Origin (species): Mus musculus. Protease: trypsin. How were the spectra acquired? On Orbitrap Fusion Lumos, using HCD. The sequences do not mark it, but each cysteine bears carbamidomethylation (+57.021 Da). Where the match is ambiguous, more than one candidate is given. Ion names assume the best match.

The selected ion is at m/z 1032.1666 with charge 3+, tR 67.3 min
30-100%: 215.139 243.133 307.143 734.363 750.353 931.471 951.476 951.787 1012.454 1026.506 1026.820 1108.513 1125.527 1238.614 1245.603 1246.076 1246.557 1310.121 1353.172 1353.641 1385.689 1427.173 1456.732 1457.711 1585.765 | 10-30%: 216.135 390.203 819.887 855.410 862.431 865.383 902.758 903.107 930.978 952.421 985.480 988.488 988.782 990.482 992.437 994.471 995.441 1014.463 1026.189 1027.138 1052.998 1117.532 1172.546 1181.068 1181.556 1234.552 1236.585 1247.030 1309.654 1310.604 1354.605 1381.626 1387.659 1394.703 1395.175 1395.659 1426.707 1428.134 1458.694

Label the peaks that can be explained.
y2	307.14
y6	750.35
y7	865.38
y8	1012.45
y9	1125.53
y10	1238.61
y11	1385.69
y12	1456.73
y13	1585.77
y15 2+	930.98
y16 2+	988.49
y17 2+	1053.00
y19 2+	1181.07
y20 2+	1245.60
y21 2+	1309.65
y22 2+	1353.17
y23 2+	1426.71
y24 3+	994.47
b2	243.13
b3	390.20
b6	734.36
b7	862.43
b8	990.48
b10	1234.55
b11	1381.63
b13 2+	819.89
b14 2+	855.41
b16 2+	985.48
b23 2+	1394.70
y8-NH3	995.44
y9-NH3	1108.51
y19-NH3 2+	1172.55
y20-H2O 2+	1236.59
a2	215.14
a11	1353.64
prec-NH3 3+	1026.51
internal SK	216.14
y15 2+ 13C	931.47

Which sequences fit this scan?
1) IEFSKEQQEDFKEAFLLFDRTGECK: almost certain, 99%